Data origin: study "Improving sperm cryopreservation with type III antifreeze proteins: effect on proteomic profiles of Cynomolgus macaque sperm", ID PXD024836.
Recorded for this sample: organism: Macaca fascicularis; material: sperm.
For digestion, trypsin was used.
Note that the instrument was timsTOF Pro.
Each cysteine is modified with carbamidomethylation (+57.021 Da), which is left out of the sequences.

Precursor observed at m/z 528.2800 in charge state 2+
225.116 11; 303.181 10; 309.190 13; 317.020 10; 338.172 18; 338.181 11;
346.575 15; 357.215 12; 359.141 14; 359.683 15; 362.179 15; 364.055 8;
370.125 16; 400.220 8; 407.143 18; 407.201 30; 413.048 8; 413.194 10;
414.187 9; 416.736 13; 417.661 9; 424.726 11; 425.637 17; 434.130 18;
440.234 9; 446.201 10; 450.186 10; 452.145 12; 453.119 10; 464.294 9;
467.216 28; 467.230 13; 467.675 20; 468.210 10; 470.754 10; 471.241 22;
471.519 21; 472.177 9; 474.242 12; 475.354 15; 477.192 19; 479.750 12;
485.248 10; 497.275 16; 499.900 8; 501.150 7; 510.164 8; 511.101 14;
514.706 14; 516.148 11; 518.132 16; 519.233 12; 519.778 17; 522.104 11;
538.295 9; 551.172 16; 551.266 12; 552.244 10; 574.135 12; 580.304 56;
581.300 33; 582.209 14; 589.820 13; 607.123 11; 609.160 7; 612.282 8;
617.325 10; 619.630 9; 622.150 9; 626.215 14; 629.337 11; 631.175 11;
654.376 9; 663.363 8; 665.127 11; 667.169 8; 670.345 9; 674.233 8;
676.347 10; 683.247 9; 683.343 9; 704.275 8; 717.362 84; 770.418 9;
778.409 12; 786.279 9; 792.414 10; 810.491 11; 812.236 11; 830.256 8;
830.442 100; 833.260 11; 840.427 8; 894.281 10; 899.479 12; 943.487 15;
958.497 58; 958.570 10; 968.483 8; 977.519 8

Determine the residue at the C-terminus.
R = arginine.

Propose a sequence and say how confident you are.
PQLHLEYR
Match confidence: secure

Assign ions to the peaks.
338.181 [y2], 450.186 [y3-NH3], 467.230 [y3], 470.754 [y7-H2O 2+], 471.241 [y7-NH3 2+], 479.750 [y7 2+], 519.778 [precursor-NH3 2+], 580.304 [y4], 717.362 [y5], 830.442 [y6], 958.497 [y7]

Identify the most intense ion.
m/z 830.442 is labelled y6, which refers to the last 6 residues (LHLEYR), charge 1+.

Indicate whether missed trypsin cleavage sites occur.
No missed cleavages.